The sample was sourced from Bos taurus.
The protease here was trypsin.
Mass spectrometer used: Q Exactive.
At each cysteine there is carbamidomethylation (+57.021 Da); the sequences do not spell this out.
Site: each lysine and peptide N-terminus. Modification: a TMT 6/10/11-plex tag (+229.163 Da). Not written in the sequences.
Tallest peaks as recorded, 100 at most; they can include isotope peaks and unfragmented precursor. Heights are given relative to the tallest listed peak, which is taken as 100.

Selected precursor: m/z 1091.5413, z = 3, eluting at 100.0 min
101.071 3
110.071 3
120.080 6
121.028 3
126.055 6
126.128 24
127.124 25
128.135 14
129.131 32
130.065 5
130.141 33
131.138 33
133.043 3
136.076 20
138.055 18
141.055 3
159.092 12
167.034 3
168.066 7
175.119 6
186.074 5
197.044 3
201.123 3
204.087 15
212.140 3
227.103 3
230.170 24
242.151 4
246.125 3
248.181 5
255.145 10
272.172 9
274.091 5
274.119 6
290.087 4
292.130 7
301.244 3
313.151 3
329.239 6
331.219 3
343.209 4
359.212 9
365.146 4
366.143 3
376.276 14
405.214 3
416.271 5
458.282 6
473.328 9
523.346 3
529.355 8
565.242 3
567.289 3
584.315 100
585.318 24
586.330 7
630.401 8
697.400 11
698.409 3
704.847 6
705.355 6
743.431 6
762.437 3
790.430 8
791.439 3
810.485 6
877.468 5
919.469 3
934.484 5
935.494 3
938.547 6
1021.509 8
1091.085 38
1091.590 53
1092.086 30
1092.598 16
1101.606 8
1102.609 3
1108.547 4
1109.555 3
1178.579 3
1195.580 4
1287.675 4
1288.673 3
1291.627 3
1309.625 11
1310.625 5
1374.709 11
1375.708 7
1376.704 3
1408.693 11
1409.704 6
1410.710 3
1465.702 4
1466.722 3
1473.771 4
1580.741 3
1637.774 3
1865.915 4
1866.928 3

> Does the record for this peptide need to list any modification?
Nope.

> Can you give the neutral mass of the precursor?
Result 3271.602 Da; calc: (m/z − 1.00728) × 3.

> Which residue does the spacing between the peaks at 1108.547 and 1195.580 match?
It works out to 87.033, which fits serine (S) (residue mass 87.032).

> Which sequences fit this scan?
VSITCSGSSSNVGNGYVSWYQLIPGSAPR
Estimated confidence: almost certain, 99%

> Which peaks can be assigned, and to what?
584.315 = y(6), 131.138 = reporter ion, 130.141 = reporter ion, 129.131 = reporter ion, 127.124 = reporter ion, 126.128 = reporter ion, 230.170 = cleaved tag, 585.318 = y(6) 13C, 136.076 = imm. Y, 128.135 = reporter ion, 159.092 = imm. W, 1309.625 = b(11), 1408.693 = b(12), 697.400 = y(7), 1374.709 = y(12), 255.145 = y(2)-NH3, 272.172 = y(2), 790.430 = b(5), 630.401 = b(4), 1101.606 = y(10), 529.355 = b(3), 1021.509 = b(8), 1375.708 = y(12) 13C, 292.130 = internal-YQ, 810.485 = y(8), 175.119 = y(1), 329.239 = b(1), 1409.704 = b(12) 13C, 274.119 = internal-SW, 938.547 = y(9), 877.468 = b(6), 934.484 = b(7), 416.271 = b(2), 1310.625 = b(11) 13C, 1195.580 = b(10), 1108.547 = b(9), 1465.702 = b(13), 1473.771 = y(13), 1287.675 = y(11), 343.209 = y(3), 242.151 = internal-QL, 313.151 = internal-PGSA, 762.437 = a(5), 246.125 = internal-SW-CO, 935.494 = b(7) 13C, 791.439 = b(5) 13C, 1109.555 = b(9) 13C, 101.071 = imm. Q, 1102.609 = y(10) 13C, 1291.627 = b(11)-H2O, 1410.710 = b(12) 13C2, 567.289 = y(6)-NH3, 565.242 = internal-SWYQ, 405.214 = internal-YQL, 698.409 = y(7) 13C, 301.244 = a(1), 201.123 = internal-SI, 133.043 = imm. C(cam), 1376.704 = y(12) 13C2, 1288.673 = y(11) 13C

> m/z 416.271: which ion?
The ion at m/z 416.271 is b(2), corresponding to the first 2 residues (VS), charge 1+.

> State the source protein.
IGL@ protein (IGL@, Q3T101), residues 37 to 65; number of other genes with the same peptide: 9.

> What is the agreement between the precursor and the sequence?
Calc. m/z 1091.5451, error -3.5 ppm.